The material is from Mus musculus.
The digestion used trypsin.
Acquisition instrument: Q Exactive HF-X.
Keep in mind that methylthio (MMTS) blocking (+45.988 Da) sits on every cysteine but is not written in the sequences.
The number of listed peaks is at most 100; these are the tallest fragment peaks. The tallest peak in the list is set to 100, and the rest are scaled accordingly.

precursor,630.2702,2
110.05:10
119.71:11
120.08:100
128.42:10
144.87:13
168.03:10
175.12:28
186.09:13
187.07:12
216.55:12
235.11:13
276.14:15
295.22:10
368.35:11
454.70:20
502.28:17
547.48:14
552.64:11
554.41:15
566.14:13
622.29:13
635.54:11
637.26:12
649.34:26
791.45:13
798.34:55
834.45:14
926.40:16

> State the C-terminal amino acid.
The residue is arginine (R).

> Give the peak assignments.
imm(F) (120.08) | y1 (175.12) | b2 (187.07) | internal FQ (276.14) | y4 (502.28) | y5 (649.34) | y6 (798.34) | y7 (926.40)

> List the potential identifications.
ADFQCFQQAR
Estimated confidence: very strong

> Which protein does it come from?
Collagen alpha-1(XVIII) chain (Col18a1, P39061), residues 1619 to 1628 (shared; other genes: 1).

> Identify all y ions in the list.
y1, y4, y5, y6 and y7.